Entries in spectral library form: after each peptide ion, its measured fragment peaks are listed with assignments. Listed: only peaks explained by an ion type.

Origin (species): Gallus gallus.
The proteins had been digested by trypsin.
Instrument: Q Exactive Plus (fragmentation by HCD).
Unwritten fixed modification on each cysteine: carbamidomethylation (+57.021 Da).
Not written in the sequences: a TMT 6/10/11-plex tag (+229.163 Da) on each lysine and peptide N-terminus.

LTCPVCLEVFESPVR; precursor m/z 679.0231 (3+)
120.081	15	F immonium
133.043	36	C(cam) immonium
169.133	32	internal PV-CO
175.119	22	y1
197.128	6	internal PV
215.139	4	internal LE-CO
230.170	14	intact tag
243.133	8	internal LE
246.126	18	internal CL-CO
274.122	12	internal CL
343.254	10	b1
354.212	16	y3-NH3
357.158	5	internal CPV
371.239	9	y3
403.164	12	internal CLE
426.290	4	b2-H2O
441.243	5	y4-NH3
444.300	19	b2
458.271	44	y4
576.335	12	a3
586.317	4	b3-H2O
587.315	20	y5
604.331	100	b3
701.381	4	b4
734.382	44	y6
772.460	17	a5
800.452	45	b5
833.450	36	y7
932.491	8	a6
960.484	23	b6
962.491	32	y8
1073.569	4	b7
1075.574	18	y9
1202.606	10	b8
1235.609	24	y10
ID confidence: very high, 99%

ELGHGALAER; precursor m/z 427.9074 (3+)
102.055	2	E immonium
110.071	100	H immonium
112.087	4	R-NH3 immonium
157.134	2	internal AL-CO
158.092	6	y1-NH3
167.093	5	internal GH-CO
173.092	2	internal AE-CO
175.119	28	y1
185.129	2	internal AL
195.088	3	internal GH
201.087	3	internal AE
230.170	12	intact tag
242.150	5	internal GAL
287.135	4	y2-NH3
304.163	3	y2
313.186	2	internal GALA
331.217	6	a1
333.692	19	b4(2+)
353.197	2	b5-H2O(2+)
358.170	5	y3-NH3
359.212	14	b1
362.202	21	b5(2+)
375.198	9	y3
377.204	5	y7(2+)
397.721	8	b6(2+)
421.906	2	parent-H2O(3+)
444.303	4	a2
454.266	1	b7(2+)
472.297	15	b2
488.280	11	y4
501.325	3	a3
529.318	53	b3
559.320	10	y5
599.317	2	y6-NH3
616.341	36	y6
ID confidence: very high, 99%

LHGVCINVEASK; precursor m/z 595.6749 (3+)
110.071	15	H immonium
133.043	28	C(cam) immonium
186.124	9	internal NV-CO
214.117	4	internal NV
228.134	4	internal IN
230.170	32	intact tag
240.660	11	b2(2+)
246.126	14	internal CI-CO
269.170	30	b3(2+)
274.122	4	internal CI
315.258	5	a1
318.704	31	b4(2+)
343.253	12	b1
376.275	29	y1
388.164	6	internal CIN
398.720	100	b5(2+)
452.315	4	a2
455.259	13	b6(2+)
463.307	44	y2
480.312	15	b2
503.775	3	b7-NH3(2+)
512.283	40	b7(2+)
516.334	3	y3-H2O
534.343	59	y3
537.333	31	b3
561.815	9	b8(2+)
608.405	12	a4
636.401	49	b4
645.375	10	y4-H2O
663.386	66	y4
762.456	15	y5
768.435	5	a5
796.432	18	b5
859.464	4	y6-NH3
876.497	16	y6
909.514	5	b6
1023.562	8	b7
ID confidence: very high, 99%

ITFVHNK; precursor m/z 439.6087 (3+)
110.071	100	H immonium
120.081	17	F immonium
230.170	33	intact tag
237.135	2	internal VH
252.108	3	internal HN
305.679	1	y3-NH3(2+)
314.191	17	y3(2+)
315.259	4	a1
343.253	10	b1
376.275	19	y1
414.252	3	b5(2+)
426.293	4	b2-H2O
433.931	1	parent-NH3(3+)
444.301	27	b2
471.268	1	b6(2+)
473.292	6	y2-NH3
487.782	1	y6(2+)
490.317	49	y2
563.373	11	a3
573.360	8	b3-H2O
591.369	44	b3
610.348	1	y3-NH3
627.376	13	y3
662.441	7	a4
690.437	25	b4
ID confidence: very high, 99%

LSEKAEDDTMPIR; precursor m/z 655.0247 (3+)
158.092	11	y1-NH3
175.119	71	y1
183.150	13	internal PI-CO
211.144	9	internal PI
230.170	100	intact tag
315.260	17	a1
343.254	24	b1
368.228	28	y3-NH3
385.255	12	y3
430.285	10	b2
458.800	7	b4(2+)
558.838	7	b6(2+)
559.332	9	b3
616.349	31	b7(2+)
617.342	46	y5
645.375	7	internal SEKA
649.023	7	parent-H2O(3+)
649.350	12	parent-NH3(3+)
673.366	10	internal KAED
673.860	61	b8(2+)
702.875	13	y10(2+)
724.386	41	b9(2+)
732.371	20	y6
780.901	7	b10-H2O(2+)
789.904	36	b10(2+)
810.901	29	y12(2+)
847.400	9	y7
894.967	17	b12(2+)
ID confidence: very high, 99%